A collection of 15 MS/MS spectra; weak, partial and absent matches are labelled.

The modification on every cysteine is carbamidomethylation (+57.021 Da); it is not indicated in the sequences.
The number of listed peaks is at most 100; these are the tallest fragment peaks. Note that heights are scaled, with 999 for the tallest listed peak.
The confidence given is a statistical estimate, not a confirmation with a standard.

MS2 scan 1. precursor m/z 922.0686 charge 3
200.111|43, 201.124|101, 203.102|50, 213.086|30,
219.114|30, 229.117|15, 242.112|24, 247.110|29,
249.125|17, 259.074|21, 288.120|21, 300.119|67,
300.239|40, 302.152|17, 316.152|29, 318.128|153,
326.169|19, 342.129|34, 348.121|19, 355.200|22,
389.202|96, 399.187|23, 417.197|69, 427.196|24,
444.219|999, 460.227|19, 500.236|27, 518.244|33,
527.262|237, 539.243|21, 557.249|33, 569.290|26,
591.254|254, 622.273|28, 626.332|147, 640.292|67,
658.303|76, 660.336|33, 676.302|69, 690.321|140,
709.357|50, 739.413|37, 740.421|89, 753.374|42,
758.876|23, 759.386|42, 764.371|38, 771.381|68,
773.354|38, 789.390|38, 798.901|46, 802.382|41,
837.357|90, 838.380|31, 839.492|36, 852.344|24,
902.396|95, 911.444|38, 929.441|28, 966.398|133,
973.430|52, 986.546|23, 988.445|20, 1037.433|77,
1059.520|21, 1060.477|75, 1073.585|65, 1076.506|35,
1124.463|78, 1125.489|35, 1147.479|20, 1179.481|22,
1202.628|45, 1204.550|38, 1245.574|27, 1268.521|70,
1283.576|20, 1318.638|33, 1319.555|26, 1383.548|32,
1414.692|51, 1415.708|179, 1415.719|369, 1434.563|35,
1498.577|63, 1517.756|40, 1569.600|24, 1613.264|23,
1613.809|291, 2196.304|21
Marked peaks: y4 at 444.219, y5 +M[+15.9949] at 591.254, y6 +V at 690.321, y7 +M[+15.9949] at 837.357, y8 +E at 966.398, y9 +A at 1037.433, y10 +S at 1124.463, y12 +GS at 1268.521, y13 +D at 1383.548, y14 +D at 1498.577, y15 +A at 1569.600, b2 +TT at 203.102, b3 +D at 318.128, b4 +V at 417.197, b5 +T at 518.244, b8 +GTI at 789.390, y4-NH3 at 427.196, y7-CH4SO at 773.354, y8-CH4SO at 902.396, y13-CH4SO at 1319.555, b3-H2O at 300.119, b4-H2O at 399.187, b5-H2O at 500.236, b6-H2O at 557.249, b7-H2O at 658.303, b8-H2O at 771.381, a4 at 389.202, int VT at 201.124, int AF at 219.114, int M[+15.9949]V at 247.110, int FT at 249.125, int TAD at 288.120, int AEM[+15.9949] at 348.121
Best match: TTDVTGTISAFTADDGSSAEM[+15.9949]VM[+15.9949]PGDR
Match confidence: confident, 99%
Other contenders: none in contention
Precursor error: -0.4 ppm; Share of listed intensity explained: 50%; Protein: Elongation factor Tu (tuf, B1XI63); Precursor neutral mass: 2763.184 Da; Residues whose order the peaks leave open: G6-I8, S9-T12, G16-S17, P24-R27

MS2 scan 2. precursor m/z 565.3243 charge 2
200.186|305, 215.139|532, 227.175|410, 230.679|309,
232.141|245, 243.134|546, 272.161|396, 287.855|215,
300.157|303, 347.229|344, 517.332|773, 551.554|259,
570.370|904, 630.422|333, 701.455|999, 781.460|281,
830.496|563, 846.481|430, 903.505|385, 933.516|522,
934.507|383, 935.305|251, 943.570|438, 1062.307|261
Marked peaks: no ion series assigned
Best match: not identified
Precursor neutral mass: 1128.634 Da

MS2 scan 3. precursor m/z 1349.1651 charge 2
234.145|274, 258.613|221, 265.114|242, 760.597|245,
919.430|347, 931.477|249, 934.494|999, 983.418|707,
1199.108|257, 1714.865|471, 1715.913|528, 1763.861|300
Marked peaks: y2 +SK at 234.145, y9 at 934.494, b9 at 983.418, b17 at 1763.861, b9-CH4SO at 919.430
Best match: M[+15.9949]DIIQHGGDPQVGNLATPINASAFSK
Match confidence: tentative, 60%
Other contenders: none in contention
Precursor neutral mass: 2696.316 Da

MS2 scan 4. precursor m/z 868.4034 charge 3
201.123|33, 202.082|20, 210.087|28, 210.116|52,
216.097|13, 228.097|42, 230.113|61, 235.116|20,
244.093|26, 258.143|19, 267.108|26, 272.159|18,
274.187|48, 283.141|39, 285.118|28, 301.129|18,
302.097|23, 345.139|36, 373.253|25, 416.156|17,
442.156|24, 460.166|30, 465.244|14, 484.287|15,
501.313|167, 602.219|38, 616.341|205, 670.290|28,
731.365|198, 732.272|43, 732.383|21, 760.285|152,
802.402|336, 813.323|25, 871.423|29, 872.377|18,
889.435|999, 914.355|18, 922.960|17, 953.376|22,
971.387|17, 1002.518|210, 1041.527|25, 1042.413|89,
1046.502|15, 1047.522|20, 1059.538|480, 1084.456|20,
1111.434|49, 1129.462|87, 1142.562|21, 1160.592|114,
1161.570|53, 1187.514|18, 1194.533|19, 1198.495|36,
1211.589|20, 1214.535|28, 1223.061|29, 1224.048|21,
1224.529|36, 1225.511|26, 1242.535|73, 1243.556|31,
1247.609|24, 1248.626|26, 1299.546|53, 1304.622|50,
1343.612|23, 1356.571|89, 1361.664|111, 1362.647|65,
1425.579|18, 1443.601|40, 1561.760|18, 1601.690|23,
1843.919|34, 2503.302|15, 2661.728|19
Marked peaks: y2 +VR at 274.187, y3 +V at 373.253, y4 +Q at 501.313, y5 +D at 616.341, y6 +D at 731.365, y7 +A at 802.402, y8 +S at 889.435, y9 +L at 1002.518, y10 +G at 1059.538, y11 +T at 1160.592, y12 +S at 1247.609, y13 +G at 1304.622, y14 +G at 1361.664, y16 +SL at 1561.760, y19 +PGQ at 1843.919, y24^2 at 1223.061, b3 +SAA at 230.113, b4 +D at 345.139, b5 +D at 460.166, b7 +YH at 760.285, b9 +PG at 914.355, b10 +Q at 1042.413, b11 +S at 1129.462, b12 +L at 1242.535, b13 +G at 1299.546, b14 +G at 1356.571, b15 +S at 1443.601, b17 +TG at 1601.690, y4-NH3 at 484.287, y8-H2O at 871.423, y10-H2O at 1041.527, y11-H2O at 1142.562, y24-NH3^2 at 1214.535, b5-H2O at 442.156, b11-H2O at 1111.434, b12-H2O at 1224.529, b12-NH3 at 1225.511, b14-NH3^2 at 670.290, b15-H2O at 1425.579, int SL at 201.123, int GGS at 202.082, int QS at 216.097, int HP at 235.116, int DQ at 244.093, int SLG at 258.143, int TGL at 272.159, int PGQ at 283.141, int YH at 301.129, int ADD at 302.097, int DYH at 416.156
Best match: SAADDYHPGQSLGGSTGLSADDQVVR
Match confidence: confident, 99%
Other contenders: none in contention
Precursor error: -0.5 ppm; Share of listed intensity explained: 85%; Protein: Phycobilisome 32.3 kDa linker polypeptide, phycocyanin-associated, rod (cpcC, Q05237); Precursor neutral mass: 2602.188 Da; Residues whose order the peaks leave open: S1-A2, Y6-H7, P8-G9, V25-R26

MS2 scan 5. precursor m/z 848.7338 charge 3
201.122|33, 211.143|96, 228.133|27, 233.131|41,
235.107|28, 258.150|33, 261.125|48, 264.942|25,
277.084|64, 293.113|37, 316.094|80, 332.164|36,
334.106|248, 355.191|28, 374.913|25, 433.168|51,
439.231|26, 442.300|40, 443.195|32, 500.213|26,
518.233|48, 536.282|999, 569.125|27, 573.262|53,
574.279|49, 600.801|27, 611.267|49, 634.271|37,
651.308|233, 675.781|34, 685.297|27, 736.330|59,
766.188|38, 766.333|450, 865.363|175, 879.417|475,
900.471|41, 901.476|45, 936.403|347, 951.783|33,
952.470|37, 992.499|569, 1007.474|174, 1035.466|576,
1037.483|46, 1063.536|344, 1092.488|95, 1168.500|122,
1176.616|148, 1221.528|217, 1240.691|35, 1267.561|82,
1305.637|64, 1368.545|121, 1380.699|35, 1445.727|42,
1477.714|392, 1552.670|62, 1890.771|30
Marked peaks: y3 +YTR at 439.231, y4 +P at 536.282, y5 +D at 651.308, y6 +D at 766.333, y7 +L at 879.417, y8 +L at 992.499, y9 +A at 1063.536, y10 +L at 1176.616, b2 +TR at 258.150, b5 +DEA at 573.262, b6 +Y at 736.330, b7 +E at 865.363, b8 +A at 936.403, b9 +V at 1035.466, b9^2 at 518.233, b10 +G at 1092.488, b11 +E at 1221.528, b11^2 at 611.267, b12 +M[+15.9949] at 1368.545, b14 +LA at 1552.670, y5-NH3 at 634.271, y11-H2O at 1305.637, y13-CH4SO at 1445.727, b12-H2O^2 at 675.781, a9 at 1007.474, int AVG at 228.133, int M[+15.9949]L-CO at 233.131, int AY at 235.107, int M[+15.9949]L at 261.125, int EM[+15.9949] at 277.084, int YE at 293.113, int GEM[+15.9949]-H2O at 316.094, int M[+15.9949]LA at 332.164, int GEM[+15.9949] at 334.106
Best match: TRDEAYEAVGEM[+15.9949]LALLDDPYTR
Match confidence: confident, 99%
Other contenders: none in contention
Precursor error: -2.1 ppm; Share of listed intensity explained: 81%; Protein: Carboxyl-terminal-processing protease (ctpA, P42784); Precursor neutral mass: 2543.180 Da; Residues whose order the peaks leave open: T1-R2, D3-A5, Y20-R22

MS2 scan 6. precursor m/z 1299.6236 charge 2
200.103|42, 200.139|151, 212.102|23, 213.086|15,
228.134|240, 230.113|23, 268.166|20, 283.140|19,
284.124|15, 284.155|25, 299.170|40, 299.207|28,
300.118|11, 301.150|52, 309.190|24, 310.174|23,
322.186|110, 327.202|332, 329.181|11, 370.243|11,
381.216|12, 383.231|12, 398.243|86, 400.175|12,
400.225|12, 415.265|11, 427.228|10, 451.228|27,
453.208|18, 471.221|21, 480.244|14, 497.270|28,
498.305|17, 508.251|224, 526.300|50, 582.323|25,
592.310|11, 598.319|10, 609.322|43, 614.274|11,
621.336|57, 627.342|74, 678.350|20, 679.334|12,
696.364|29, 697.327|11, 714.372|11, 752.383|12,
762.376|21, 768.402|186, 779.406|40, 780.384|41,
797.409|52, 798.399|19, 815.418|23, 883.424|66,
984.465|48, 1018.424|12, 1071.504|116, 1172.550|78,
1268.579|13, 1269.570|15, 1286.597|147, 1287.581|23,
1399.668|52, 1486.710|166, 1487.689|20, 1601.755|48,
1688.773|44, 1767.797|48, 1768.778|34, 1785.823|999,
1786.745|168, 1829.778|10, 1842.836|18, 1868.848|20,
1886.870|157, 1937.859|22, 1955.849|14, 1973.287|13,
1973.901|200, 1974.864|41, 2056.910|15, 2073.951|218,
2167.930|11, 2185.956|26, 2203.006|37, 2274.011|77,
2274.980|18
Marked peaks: no ion series assigned
Best match: unknown
Precursor neutral mass: 2597.233 Da

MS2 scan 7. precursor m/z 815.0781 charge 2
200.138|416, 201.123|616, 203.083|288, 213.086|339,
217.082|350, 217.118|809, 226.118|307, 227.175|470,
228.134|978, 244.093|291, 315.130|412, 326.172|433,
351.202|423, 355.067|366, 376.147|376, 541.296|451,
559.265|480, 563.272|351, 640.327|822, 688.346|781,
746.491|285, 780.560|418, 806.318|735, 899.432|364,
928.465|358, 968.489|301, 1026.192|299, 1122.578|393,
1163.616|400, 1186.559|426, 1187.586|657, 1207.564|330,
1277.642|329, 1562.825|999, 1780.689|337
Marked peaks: no ion series assigned
Best match: none found
Precursor neutral mass: 1628.142 Da

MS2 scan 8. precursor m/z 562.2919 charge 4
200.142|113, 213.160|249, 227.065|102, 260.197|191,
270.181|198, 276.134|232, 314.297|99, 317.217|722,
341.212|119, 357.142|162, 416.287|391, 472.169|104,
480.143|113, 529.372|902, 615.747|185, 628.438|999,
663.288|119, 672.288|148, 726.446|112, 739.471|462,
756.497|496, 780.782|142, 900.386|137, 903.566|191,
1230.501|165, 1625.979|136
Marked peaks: no ion series assigned
Best match: no reliable match
Precursor neutral mass: 2245.138 Da

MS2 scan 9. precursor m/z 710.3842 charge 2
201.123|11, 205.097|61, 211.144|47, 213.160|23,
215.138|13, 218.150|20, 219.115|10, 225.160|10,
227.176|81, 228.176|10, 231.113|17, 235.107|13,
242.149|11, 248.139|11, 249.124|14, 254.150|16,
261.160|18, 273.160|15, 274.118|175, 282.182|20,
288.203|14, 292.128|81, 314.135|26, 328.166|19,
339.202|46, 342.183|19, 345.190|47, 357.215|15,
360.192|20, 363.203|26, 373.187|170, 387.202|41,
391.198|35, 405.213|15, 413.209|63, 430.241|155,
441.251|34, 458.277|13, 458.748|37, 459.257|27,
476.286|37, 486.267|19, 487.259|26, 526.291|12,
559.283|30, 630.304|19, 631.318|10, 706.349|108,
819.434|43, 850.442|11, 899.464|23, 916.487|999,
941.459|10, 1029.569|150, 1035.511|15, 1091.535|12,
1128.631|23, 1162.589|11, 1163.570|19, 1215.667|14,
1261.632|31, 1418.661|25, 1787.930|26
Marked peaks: no ion series assigned
Best match: unassigned
Precursor neutral mass: 1418.754 Da

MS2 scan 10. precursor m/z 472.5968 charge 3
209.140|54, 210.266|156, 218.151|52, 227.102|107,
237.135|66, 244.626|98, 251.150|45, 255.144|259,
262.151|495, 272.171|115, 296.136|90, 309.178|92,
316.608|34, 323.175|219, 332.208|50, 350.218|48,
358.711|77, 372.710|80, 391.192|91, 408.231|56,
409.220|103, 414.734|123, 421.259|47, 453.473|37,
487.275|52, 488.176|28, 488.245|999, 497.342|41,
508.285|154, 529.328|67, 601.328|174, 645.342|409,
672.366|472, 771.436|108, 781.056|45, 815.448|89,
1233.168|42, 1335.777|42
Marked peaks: no ion series assigned
Best match: no confident match
Precursor neutral mass: 1414.769 Da

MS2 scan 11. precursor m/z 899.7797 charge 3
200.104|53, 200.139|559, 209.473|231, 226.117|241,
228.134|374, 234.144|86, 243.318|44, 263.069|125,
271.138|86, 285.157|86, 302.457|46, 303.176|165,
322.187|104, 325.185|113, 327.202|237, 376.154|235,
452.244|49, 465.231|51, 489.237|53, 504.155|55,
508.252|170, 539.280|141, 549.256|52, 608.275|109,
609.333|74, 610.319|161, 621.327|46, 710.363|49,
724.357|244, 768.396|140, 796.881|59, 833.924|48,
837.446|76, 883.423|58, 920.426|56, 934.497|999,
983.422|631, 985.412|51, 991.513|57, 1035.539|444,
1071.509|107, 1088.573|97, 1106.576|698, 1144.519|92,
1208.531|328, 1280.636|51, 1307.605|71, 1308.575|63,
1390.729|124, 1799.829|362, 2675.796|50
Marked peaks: y2 +SK at 234.144, y4 +AF at 452.244, y5 +S at 539.280, y6 +A at 610.319, y7 +N at 724.357, y8 +I at 837.446, y9 +P at 934.497, y10 +T at 1035.539, y11 +A at 1106.576, y14 +GNL at 1390.729, b2 +M[+15.9949]D at 263.069, b3 +I at 376.154, b4 +I at 489.237, b9 at 983.422, b11 +PQ at 1208.531, b12 +V at 1307.605, y11-H2O at 1088.573, b21-NH3^2 at 1071.509, int QV-CO at 200.139, int PQ at 226.117, int QV at 228.134, int VGN at 271.138, int QVG at 285.157, int PQV at 325.185, int PQVGNL at 609.333
Best match: M[+15.9949]DIIQHGGDPQVGNLATPINASAFSK
Match confidence: confident, 99%
Other contenders: none in contention
Precursor error: -2.1 ppm; Share of listed intensity explained: 71%; Protein: Photosystem I reaction center subunit XI (psaL, Q54753); Precursor neutral mass: 2696.317 Da; Residues whose order the peaks leave open: M1-D2, Q5-D9, P10-Q11, G13-L15, A23-F24, S25-K26

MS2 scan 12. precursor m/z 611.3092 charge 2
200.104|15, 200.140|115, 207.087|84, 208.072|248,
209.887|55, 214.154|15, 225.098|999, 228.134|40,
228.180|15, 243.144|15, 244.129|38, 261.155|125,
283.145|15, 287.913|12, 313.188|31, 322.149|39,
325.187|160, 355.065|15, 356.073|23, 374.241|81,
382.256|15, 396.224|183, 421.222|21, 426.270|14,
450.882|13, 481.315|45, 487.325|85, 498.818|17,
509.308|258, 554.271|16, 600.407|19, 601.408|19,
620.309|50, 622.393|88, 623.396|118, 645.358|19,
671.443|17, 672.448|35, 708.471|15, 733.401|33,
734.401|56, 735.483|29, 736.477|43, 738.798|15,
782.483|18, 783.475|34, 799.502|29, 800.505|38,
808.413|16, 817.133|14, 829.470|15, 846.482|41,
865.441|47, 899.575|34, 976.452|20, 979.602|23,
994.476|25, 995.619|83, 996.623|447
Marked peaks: no ion series assigned
Best match: unknown
Precursor neutral mass: 1220.604 Da

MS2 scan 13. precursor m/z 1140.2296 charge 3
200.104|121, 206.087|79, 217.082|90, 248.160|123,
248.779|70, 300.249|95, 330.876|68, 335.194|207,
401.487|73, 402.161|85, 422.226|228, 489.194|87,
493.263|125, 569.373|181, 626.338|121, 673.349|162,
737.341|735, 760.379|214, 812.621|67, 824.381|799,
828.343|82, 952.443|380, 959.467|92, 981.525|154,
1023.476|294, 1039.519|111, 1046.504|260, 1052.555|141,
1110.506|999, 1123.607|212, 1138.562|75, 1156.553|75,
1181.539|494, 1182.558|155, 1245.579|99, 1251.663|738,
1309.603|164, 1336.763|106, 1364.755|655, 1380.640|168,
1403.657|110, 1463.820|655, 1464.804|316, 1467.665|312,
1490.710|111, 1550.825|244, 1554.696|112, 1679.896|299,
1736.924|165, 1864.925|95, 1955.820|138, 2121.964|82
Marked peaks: y2 +TK at 248.160, y3 +S at 335.194, y4 +S at 422.226, y5 +A at 493.263, y7 +PM[+15.9949] at 737.341, y8 +S at 824.381, y9 +Q at 952.443, y10 +A at 1023.476, y11 +S at 1110.506, y12 +A at 1181.539, y13 +Q at 1309.603, y14 +A at 1380.640, y15 +S at 1467.665, y16 +S at 1554.696, b5 at 569.373, b9 at 981.525, b10 +A at 1052.555, b11 +A at 1123.607, b12 +Q at 1251.663, b12^2 at 626.338, b13 +I at 1364.755, b14 +V at 1463.820, b15 +S at 1550.825, b16 +E at 1679.896, b17 +G at 1736.924, y7-CH4SO at 673.349, y8-CH4SO at 760.379, y11-CH4SO at 1046.504, b30-NH3^2 at 1490.710, a13 at 1336.763, int AQ at 200.104, int SE at 217.082, int SEGQ at 402.161
Best match: IVSIRPAEDAAQIVSEGQSSAQASAQSPM[+15.9949]ASSTK
Match confidence: confident, 99%
Other contenders: none in contention
Precursor error: -0.4 ppm; Share of listed intensity explained: 83%; Protein: Ferredoxin--NADP reductase (petH, P31973); Precursor neutral mass: 3417.667 Da; Residues whose order the peaks leave open: I1-R5, P6-D9, P28-M29, T33-K34

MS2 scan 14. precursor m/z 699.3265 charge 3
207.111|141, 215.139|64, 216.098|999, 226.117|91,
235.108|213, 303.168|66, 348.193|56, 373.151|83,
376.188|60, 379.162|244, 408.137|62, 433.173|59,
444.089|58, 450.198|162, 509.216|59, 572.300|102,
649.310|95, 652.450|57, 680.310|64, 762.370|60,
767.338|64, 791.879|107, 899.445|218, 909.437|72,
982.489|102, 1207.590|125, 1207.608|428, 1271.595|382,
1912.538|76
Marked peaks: no ion series assigned
Best match: none found
Precursor neutral mass: 2094.958 Da

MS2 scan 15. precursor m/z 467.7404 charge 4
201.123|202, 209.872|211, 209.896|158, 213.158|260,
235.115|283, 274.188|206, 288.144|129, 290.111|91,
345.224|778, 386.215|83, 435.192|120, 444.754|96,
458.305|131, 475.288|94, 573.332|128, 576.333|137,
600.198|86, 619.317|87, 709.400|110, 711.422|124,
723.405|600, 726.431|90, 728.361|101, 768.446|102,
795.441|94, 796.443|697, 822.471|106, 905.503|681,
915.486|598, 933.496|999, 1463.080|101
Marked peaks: no ion series assigned
Best match: no reliable match
Precursor neutral mass: 1866.932 Da

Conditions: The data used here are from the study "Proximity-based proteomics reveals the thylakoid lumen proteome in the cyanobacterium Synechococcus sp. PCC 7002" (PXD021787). The study's record names Synechococcus sp. and Picosynechococcus sp. PCC 7002. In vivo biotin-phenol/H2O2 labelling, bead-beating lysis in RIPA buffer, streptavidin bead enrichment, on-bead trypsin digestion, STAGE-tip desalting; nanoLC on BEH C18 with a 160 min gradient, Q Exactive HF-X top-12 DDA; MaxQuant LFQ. Proteolytic enzyme: trypsin. The instrument used was Q Exactive HF-X. Fragment m/z values are singly charged equivalents where a charge could be assigned, and as recorded otherwise.